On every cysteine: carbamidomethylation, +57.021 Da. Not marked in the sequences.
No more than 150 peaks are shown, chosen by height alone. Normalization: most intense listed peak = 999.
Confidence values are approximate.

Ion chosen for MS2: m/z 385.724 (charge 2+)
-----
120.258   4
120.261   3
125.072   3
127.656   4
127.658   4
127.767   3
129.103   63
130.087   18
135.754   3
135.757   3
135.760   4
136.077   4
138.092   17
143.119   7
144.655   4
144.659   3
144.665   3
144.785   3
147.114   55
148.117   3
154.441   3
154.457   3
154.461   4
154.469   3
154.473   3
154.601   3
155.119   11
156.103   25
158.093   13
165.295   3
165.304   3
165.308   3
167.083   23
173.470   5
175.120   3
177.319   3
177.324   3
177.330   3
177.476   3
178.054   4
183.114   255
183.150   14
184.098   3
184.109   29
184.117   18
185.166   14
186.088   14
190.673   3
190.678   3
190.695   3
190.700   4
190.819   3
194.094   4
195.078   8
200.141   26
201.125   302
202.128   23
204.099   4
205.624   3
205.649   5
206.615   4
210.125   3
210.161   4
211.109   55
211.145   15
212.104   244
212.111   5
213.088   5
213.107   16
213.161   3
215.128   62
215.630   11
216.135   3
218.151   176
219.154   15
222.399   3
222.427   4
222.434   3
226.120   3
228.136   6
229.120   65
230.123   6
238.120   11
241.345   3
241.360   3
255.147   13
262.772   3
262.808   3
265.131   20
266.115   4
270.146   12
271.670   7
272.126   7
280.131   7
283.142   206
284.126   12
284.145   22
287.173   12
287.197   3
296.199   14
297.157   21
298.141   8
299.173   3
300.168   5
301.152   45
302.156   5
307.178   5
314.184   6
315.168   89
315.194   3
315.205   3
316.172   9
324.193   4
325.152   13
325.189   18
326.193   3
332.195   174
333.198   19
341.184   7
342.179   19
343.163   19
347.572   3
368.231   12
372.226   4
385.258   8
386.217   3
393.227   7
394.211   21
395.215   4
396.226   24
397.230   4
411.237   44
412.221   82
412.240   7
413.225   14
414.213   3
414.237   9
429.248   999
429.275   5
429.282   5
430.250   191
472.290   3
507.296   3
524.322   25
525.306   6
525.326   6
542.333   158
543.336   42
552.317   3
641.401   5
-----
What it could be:
1. EVIPNAK, 99%
Modified residues: none; Monoisotopic mass: 769.4334 Da; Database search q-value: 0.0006
Assigned peaks: 147.114 y1 +K, 218.151 y2 +A, 332.195 y3 +N, 429.248 y4 +P, 215.128 y4(2+), 542.333 y5 +I, 271.670 y5(2+), 641.401 y6 +V, 229.120 b2 +EV, 129.103 y1-H2O, 130.087 y1-NH3, 200.141 y2-H2O, 314.184 y3-H2O, 315.168 y3-NH3, 411.237 y4-H2O, 412.221 y4-NH3, 206.615 y4-NH3(2+), 525.306 y5-NH3, 211.109 b2-H2O, 324.193 b3-H2O, 201.125 a2, 158.093 NA-CO internal, 183.150 IP-CO internal, 184.109 PN-CO internal, 185.166 VI-CO internal, 186.088 NA internal, 211.145 IP internal, 212.104 PN internal, 213.161 VI internal, 283.142 PNA internal, 325.189 IPN internal, 396.226 IPNA internal, 148.117 y1 M+1, 202.128 a2 M+1, 212.111 b2-H2O M+1, 213.107 PN internal M+1, 215.630 y4(2+) M+1, 219.154 y2 M+1, 230.123 b2 M+1, 284.145 PNA internal M+1, 316.172 y3-NH3 M+1, 326.193 IPN internal M+1, 333.198 y3 M+1, 397.230 IPNA internal M+1, 412.240 y4-H2O M+1, 413.225 y4-NH3 M+1, 430.250 y4 M+1, 543.336 y5 M+1

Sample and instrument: Species of origin: Candidatus Kuenenia stuttgartensis. Experimental condition: run type: fraction series; strain: CSTR1; material: cell extract; extract: size exclusion fraction F3 (0.5 mL); fraction: F3. Proteolysis was carried out with trypsin. Instrument used: Orbitrap Fusion. Fragmentation used: HCD.